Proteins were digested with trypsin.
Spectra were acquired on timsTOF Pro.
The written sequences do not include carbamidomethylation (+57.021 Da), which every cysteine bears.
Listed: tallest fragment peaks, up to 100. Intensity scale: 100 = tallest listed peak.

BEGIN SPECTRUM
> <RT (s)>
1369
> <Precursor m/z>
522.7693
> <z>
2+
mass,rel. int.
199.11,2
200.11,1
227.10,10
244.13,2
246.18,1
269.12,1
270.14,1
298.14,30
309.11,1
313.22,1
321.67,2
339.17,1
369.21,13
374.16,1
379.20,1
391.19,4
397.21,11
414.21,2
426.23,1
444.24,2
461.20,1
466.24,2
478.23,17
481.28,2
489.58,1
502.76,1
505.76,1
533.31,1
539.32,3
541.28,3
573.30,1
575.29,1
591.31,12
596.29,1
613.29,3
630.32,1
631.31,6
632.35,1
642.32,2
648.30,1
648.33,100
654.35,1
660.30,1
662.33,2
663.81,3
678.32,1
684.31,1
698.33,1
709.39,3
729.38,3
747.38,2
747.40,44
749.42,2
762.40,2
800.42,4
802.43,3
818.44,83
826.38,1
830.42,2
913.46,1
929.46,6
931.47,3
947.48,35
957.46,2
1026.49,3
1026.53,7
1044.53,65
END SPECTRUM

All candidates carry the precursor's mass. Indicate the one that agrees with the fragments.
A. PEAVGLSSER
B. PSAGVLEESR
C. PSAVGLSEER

A fits best.

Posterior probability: 0.99
Ion assignments:
a(2) 199.11
b(2) 227.10
a(3) 270.14
b(3) 298.14
a(4) 369.21
y(3)-NH3 374.16
b(4)-H2O 379.20
y(3) 391.19
b(4) 397.21
y(4)-NH3 461.20
y(4) 478.23
y(5)-H2O 573.30
y(5) 591.31
y(6)-H2O 630.32
y(6)-NH3 631.31
y(6) 648.33
b(7) 654.35
y(7)-H2O 729.38
y(7) 747.40
y(8)-H2O 800.42
y(8) 818.44
y(9)-H2O 929.46
y(9) 947.48
p 1044.53